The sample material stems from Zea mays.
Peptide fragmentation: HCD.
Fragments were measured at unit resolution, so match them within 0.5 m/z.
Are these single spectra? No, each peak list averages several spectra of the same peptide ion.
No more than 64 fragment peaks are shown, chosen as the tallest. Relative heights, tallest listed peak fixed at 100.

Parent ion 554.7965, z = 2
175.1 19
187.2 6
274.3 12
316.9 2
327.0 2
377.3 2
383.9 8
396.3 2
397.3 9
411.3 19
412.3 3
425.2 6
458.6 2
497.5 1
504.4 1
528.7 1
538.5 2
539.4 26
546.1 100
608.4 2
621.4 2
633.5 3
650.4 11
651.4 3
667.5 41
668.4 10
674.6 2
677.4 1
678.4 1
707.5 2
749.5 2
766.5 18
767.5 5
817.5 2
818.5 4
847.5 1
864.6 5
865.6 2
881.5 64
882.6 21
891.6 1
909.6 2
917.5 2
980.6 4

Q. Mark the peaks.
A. 175.1 [y1]; 274.3 [y2]; 411.3 [y3]; 539.4 [y4]; 667.5 [y5]; 766.5 [y6]; 383.9 [y6^2]; 881.5 [y7]; 980.6 [y8]; 650.4 [y5-17]; 749.5 [y6-17]; 864.6 [y7-17]; 425.2 [b4-17]; 817.5 [b7-18]; 818.5 [b7-17]; 917.5 [b8-17]; 546.1 [parent-18^2]; 412.3 [y3 13C]; 651.4 [y5-17 13C]; 668.4 [y5 13C]; 767.5 [y6 13C]; 865.6 [y7-17 13C]; 882.6 [y7 13C]

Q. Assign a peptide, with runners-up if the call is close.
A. QVDVQQHVR (confidence 99%)

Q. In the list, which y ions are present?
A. y1, y2, y3, y4, y5, y6, y7 and y8.

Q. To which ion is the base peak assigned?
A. m/z 546.1 is due to parent-18^2, that is, the whole peptide after loss of water.